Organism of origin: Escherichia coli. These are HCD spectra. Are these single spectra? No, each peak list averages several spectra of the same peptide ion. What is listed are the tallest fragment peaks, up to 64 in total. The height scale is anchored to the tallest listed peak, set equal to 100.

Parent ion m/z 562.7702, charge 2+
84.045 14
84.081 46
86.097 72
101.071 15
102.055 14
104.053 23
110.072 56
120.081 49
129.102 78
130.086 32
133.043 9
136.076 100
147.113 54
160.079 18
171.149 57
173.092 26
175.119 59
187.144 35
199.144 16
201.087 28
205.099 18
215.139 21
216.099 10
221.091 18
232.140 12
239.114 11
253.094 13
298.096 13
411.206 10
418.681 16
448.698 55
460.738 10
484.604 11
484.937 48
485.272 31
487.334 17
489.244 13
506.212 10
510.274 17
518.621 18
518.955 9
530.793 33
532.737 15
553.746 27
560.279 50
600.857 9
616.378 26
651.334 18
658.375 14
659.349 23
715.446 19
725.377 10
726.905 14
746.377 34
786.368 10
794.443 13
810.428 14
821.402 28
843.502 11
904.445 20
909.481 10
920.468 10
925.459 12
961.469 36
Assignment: F[Oxidation]GGTSVANAER
Conf.: confident, 99%
PTMs: oxidation on F1
Calculated mass: 1123.5258 Da
Bond coverage: 7 of 10
Protein: Bifunctional aspartokinase/homoserine dehydrogenase 1 (thrA, P00561)
Location: 6-16
Organism: Escherichia coli
Order taken from the database: G3-T4, N8-E10
Matched peaks: 84.045 (Imm-E-18); 102.055 (Imm-E); 120.081 (Imm-F); 136.076 (a1); 175.119 (y1); 216.099 (int(GGT)); 221.091 (b2); 489.244 (y4); 560.279 (y5); 659.349 (y6); 746.377 (y7); 904.445 (y9); 961.469 (y10)